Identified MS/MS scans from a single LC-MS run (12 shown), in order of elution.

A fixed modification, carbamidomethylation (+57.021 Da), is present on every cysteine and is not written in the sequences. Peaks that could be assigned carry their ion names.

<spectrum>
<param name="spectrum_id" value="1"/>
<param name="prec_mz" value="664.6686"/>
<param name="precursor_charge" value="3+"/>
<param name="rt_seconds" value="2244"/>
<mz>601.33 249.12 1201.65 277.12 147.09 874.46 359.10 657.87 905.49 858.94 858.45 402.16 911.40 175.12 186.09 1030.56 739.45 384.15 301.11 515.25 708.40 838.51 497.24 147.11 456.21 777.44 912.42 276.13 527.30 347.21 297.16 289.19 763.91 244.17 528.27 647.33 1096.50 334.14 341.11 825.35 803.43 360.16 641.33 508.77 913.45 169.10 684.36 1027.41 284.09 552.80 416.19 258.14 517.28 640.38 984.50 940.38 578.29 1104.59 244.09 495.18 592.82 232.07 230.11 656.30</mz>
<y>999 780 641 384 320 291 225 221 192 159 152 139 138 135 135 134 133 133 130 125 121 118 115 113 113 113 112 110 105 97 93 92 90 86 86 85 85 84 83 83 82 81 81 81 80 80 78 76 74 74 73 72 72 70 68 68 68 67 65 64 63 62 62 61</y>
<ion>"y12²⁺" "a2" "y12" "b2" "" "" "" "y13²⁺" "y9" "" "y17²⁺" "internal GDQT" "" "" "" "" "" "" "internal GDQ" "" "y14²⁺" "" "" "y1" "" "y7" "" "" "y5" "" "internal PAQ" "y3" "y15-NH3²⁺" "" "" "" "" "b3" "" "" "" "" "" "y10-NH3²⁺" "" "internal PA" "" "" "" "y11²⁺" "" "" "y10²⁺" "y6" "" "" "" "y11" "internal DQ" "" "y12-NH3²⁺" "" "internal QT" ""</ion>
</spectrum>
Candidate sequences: {"FEGDQTLPAQGAHITHAAK": "99%"}
Mods: none; Precursor error: -1.1 ppm; Intensity explained: 55%; Order taken from the database: F1-E2, D4-Q5, G11-A12, T15-H16

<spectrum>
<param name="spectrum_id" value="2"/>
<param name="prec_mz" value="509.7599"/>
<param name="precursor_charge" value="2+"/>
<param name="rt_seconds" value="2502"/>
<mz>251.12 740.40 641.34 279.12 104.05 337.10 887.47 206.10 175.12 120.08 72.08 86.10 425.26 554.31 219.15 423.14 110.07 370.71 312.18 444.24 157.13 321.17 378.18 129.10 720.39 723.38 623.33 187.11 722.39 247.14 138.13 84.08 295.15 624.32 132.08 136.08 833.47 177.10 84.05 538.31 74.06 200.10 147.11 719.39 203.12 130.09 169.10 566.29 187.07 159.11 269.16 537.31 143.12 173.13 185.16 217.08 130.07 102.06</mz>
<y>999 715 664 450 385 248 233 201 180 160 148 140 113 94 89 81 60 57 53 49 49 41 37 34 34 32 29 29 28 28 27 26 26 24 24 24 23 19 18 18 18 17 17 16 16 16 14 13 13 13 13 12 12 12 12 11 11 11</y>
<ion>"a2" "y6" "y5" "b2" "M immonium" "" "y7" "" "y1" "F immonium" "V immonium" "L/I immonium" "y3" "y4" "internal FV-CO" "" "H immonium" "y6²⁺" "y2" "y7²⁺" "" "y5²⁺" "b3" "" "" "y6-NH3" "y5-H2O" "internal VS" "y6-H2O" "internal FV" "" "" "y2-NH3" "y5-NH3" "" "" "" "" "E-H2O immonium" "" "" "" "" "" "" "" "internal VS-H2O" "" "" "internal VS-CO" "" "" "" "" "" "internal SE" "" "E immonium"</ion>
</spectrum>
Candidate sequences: {"MFVSELHR": "99%"}
Mods: none; Precursor error: -1.3 ppm; Intensity explained: 83%; Order taken from the database: none

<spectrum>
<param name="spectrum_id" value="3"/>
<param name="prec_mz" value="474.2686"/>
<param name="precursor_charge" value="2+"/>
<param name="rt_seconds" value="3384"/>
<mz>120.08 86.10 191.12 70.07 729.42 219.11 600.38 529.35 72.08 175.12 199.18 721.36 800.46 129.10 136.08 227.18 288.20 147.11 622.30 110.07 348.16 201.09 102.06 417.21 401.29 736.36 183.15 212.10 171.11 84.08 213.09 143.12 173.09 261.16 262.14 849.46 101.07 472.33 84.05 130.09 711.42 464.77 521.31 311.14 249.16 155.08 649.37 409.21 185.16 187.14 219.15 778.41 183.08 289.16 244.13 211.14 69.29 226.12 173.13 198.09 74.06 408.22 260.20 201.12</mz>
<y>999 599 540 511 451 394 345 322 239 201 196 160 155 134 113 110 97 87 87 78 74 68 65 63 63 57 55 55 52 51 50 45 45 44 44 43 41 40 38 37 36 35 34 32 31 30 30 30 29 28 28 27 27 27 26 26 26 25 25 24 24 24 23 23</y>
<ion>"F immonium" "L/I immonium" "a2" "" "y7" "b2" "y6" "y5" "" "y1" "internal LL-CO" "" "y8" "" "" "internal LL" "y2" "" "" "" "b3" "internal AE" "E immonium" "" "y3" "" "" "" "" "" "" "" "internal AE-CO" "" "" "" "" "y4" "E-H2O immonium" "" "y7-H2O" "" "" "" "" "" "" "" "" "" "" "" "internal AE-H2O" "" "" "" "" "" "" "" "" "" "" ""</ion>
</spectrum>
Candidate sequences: {"FAEAGALLR": "99%"}
Mods: none; Precursor error: -1.0 ppm; Intensity explained: 65%; Order taken from the database: none

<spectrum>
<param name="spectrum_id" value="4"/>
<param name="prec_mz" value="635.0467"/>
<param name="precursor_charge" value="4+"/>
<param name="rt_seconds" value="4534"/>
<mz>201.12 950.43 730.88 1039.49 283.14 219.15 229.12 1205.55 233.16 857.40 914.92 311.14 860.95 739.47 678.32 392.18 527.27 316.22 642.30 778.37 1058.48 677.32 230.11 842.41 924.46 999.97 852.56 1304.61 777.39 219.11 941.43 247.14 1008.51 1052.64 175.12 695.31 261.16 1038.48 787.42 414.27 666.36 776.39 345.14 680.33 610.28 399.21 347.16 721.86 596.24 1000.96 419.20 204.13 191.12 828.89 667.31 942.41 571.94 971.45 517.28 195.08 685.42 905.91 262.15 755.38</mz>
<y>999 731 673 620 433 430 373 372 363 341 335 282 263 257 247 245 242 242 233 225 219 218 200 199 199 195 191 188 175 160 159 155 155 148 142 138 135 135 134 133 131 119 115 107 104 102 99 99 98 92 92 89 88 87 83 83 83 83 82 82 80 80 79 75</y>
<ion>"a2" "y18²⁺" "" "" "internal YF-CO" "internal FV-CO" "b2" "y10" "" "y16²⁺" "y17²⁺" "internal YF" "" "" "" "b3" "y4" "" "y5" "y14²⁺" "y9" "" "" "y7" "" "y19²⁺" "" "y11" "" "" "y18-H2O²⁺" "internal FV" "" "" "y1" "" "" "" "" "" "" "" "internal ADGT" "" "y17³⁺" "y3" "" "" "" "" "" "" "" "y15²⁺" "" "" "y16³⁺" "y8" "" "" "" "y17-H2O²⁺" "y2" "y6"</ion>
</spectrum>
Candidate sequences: {"DLYFVADGTGGHVFSESLDQHSR": "99%"}
Mods: none; Precursor error: -1.6 ppm; Intensity explained: 54%; Order taken from the database: D1-L2, G10-H12

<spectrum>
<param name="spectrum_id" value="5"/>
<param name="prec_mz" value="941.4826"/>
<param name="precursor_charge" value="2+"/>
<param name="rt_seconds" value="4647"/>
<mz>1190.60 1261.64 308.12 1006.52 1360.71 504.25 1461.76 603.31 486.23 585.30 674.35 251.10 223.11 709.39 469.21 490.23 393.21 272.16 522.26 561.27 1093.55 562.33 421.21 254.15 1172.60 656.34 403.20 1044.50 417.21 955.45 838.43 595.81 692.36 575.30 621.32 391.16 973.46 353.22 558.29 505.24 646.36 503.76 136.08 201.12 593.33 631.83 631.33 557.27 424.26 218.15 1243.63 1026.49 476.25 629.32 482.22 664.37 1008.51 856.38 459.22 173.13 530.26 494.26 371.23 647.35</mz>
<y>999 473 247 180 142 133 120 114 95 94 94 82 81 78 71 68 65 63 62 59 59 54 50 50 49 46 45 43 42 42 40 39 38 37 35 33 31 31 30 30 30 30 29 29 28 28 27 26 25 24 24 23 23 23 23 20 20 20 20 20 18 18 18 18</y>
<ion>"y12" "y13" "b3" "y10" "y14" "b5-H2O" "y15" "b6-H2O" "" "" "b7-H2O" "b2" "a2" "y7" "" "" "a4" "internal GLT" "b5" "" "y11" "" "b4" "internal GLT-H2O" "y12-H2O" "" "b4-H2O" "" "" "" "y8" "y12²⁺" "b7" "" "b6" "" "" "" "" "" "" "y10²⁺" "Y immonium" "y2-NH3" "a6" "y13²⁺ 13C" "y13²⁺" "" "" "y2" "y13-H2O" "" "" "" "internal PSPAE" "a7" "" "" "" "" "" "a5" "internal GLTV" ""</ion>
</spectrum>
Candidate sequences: {"SYGLTVAPSPAEFGSTVAK": "99%"}
Mods: none; Precursor error: -0.7 ppm; Intensity explained: 77%; Order taken from the database: S1-Y2, P10-A11, F13-V17, A18-K19

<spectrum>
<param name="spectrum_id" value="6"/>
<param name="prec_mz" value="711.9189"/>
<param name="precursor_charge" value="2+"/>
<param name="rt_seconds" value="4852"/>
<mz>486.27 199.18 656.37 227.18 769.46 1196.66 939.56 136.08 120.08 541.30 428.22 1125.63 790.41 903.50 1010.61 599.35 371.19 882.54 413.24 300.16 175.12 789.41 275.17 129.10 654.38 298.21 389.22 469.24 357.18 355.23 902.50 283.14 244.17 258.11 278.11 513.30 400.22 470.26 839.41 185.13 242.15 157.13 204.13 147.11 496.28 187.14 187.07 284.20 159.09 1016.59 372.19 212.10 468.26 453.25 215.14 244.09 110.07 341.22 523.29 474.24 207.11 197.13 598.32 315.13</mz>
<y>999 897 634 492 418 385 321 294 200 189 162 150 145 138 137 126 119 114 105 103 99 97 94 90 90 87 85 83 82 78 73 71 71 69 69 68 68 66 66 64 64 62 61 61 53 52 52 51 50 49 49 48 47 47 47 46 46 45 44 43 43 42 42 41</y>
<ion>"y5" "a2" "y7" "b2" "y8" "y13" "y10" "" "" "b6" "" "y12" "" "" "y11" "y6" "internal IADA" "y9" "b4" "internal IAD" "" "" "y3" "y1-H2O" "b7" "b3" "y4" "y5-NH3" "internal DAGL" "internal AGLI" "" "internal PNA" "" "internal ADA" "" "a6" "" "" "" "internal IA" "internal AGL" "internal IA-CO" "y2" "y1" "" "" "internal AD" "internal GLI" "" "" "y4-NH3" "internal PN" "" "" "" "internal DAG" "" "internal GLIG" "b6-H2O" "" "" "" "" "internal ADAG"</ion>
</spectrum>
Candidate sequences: {"LIADAGLIGLPNAGK": "99%"}
Mods: none; Precursor error: -0.7 ppm; Intensity explained: 76%; Order taken from the database: none

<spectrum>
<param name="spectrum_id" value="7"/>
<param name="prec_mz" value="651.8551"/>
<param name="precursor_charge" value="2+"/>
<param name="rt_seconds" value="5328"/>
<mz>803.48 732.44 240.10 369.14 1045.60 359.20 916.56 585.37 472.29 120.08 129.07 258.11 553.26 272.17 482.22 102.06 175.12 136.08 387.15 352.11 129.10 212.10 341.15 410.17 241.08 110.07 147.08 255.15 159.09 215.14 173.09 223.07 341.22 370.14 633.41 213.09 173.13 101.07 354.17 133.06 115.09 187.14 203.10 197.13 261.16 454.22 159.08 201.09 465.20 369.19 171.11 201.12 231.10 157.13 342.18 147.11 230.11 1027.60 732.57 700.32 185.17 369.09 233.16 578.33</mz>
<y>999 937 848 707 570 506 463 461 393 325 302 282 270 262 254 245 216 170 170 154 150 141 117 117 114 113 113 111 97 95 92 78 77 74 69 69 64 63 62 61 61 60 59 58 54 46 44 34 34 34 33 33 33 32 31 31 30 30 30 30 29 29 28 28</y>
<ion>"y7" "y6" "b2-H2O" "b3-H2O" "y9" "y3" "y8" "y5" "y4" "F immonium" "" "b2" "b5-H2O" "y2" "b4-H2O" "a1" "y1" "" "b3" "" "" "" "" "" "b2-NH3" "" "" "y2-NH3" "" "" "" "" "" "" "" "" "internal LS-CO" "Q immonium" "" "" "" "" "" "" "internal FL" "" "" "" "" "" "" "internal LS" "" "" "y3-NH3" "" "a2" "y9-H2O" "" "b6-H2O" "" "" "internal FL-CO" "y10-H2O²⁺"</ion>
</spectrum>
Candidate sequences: {"EQELAFLLSPR": "99%"}
Mods: none; Precursor error: -1.8 ppm; Intensity explained: 75%; Order taken from the database: E1-Q2

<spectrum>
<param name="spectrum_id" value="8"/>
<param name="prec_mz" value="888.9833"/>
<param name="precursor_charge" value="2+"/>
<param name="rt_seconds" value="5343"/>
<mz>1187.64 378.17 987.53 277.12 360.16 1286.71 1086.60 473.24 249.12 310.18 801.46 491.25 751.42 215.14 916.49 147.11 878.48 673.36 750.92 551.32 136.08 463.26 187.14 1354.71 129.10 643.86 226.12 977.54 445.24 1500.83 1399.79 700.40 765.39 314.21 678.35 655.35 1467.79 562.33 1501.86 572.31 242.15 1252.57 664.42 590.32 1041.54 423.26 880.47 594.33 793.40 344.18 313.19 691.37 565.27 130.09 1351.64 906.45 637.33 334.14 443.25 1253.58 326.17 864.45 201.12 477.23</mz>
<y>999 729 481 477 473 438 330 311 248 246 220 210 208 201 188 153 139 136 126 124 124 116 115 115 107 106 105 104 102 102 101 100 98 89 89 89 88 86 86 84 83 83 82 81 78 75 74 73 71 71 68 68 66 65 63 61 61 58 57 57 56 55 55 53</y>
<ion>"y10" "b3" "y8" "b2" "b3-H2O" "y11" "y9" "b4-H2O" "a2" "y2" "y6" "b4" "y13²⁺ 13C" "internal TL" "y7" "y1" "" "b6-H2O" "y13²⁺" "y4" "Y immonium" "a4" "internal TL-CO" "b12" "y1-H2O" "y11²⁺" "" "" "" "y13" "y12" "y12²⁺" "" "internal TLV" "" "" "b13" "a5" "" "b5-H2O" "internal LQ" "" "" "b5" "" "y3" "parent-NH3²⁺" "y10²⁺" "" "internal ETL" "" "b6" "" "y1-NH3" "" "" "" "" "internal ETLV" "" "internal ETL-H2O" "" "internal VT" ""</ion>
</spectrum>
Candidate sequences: {"FETLVTVADHLQIYK": "99%"}
Mods: none; Precursor error: +3.5 ppm; Intensity explained: 83%; Order taken from the database: F1-E2, H10-L11

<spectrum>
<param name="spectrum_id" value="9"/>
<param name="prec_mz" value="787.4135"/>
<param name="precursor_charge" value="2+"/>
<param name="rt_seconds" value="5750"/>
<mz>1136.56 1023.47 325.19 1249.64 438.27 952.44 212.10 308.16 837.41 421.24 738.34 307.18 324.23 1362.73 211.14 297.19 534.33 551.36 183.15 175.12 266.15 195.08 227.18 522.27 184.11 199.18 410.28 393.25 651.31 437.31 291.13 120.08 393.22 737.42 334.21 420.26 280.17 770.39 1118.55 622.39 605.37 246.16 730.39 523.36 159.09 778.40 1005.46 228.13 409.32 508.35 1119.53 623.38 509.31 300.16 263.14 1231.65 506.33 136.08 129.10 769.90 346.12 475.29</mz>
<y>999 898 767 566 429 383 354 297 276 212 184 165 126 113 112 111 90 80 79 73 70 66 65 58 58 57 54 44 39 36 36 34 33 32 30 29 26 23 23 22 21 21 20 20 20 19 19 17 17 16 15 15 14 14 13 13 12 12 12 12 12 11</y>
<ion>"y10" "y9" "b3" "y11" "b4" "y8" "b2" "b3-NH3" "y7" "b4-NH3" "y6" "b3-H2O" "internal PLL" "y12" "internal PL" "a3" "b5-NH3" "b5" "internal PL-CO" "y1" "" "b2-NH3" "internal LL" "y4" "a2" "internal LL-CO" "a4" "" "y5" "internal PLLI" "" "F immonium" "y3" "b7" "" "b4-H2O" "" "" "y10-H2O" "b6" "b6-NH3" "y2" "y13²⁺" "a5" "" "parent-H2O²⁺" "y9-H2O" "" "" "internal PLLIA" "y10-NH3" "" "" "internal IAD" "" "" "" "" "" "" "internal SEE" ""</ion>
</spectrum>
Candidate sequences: {"NPLLIADVSEEFAR": "99%"}
Mods: none; Precursor error: -1.5 ppm; Intensity explained: 95%; Order taken from the database: none

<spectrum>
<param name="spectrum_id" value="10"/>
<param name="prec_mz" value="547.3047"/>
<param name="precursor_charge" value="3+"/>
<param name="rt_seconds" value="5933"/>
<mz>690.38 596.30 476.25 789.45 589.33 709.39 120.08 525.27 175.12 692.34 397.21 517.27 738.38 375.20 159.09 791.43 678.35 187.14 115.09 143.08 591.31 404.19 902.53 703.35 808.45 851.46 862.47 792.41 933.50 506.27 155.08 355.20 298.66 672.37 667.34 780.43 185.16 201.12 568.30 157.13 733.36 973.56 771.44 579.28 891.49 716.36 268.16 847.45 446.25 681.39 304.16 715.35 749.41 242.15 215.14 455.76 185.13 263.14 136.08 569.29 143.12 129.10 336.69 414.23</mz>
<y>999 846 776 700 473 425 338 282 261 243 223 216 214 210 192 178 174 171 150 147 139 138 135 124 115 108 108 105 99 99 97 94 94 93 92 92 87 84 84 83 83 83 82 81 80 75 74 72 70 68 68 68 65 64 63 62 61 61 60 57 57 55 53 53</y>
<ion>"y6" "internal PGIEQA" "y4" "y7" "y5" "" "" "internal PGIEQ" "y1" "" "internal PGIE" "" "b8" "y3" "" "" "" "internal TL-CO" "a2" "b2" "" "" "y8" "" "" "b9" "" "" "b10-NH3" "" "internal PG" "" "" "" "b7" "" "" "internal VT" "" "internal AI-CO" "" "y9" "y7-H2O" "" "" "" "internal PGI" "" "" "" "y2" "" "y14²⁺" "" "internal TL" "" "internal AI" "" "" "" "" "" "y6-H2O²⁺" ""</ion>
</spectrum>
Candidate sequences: {"AAPGIEQAIVTLTAER": "99%"}
Mods: none; Precursor error: -1.1 ppm; Intensity explained: 61%; Order taken from the database: P3-Q7

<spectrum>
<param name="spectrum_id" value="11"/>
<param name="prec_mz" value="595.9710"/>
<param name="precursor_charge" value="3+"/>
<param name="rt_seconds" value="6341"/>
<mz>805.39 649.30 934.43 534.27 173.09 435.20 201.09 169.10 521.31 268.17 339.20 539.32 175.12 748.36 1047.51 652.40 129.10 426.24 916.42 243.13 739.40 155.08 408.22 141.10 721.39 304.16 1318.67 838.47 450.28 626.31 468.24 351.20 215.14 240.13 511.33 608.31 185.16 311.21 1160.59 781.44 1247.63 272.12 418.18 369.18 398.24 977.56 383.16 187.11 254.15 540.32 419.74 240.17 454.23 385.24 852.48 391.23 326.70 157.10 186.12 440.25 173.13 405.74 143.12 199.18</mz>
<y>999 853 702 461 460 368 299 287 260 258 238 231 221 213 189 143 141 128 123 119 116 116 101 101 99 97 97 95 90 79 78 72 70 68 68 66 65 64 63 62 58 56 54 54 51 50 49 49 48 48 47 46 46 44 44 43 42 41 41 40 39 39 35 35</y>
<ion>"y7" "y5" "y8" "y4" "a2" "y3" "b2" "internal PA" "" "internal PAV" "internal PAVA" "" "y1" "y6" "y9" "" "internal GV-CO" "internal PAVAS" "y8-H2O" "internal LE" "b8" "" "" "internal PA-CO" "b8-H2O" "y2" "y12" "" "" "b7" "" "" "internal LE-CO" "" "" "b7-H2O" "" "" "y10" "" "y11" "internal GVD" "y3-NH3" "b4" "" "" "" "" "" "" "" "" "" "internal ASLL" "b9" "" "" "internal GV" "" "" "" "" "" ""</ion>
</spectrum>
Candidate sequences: {"AEPAVASLLEGVDVMER": "99%"}
Mods: none; Precursor error: -3.7 ppm; Intensity explained: 76%; Order taken from the database: A1-E2, P3-A4

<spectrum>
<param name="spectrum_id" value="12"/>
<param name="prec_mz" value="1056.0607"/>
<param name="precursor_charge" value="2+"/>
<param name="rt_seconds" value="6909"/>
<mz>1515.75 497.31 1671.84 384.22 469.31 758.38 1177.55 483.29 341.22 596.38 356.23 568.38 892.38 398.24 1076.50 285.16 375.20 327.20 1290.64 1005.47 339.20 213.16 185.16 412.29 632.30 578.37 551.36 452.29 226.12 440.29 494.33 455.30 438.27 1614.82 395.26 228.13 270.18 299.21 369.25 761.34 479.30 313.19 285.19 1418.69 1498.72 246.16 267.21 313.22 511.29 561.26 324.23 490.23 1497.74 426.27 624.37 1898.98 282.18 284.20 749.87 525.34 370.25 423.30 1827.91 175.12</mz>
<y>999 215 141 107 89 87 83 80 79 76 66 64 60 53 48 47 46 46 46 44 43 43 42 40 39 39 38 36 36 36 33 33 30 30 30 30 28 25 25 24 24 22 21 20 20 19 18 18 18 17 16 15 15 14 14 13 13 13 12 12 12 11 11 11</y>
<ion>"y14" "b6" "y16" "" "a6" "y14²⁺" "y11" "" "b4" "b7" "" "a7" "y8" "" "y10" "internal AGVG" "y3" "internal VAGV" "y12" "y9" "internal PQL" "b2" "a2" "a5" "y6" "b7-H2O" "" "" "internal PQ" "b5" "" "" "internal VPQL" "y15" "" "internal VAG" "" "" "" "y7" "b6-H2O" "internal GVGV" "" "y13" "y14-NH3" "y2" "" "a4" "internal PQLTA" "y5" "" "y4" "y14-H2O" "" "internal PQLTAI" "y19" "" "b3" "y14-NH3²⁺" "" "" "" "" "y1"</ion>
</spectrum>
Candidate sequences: {"IVAGVGVPQLTAIMEAADEAR": "99%"}
Mods: none; Precursor error: -1.1 ppm; Intensity explained: 81%; Order taken from the database: I1-V2

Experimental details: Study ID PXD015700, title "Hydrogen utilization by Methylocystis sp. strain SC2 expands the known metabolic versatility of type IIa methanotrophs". In terms of species, the sample is from Methylocystis hydrogenophila. The study tests whether the type IIa methanotroph Methylocystis sp. strain SC2 can use hydrogen together with methane to raise biomass and protein yield. Cultures were grown at different CH4/O2 ratios with or without added H2, and their proteomes were compared by label-free proteomics. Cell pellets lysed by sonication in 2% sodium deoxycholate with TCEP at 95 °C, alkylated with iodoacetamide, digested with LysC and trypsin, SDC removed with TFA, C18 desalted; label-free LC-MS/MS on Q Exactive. Recorded for this sample: strain: SC2; material: cells. Digestion: trypsin. The mass spectrometer used for acquisition was Q Exactive.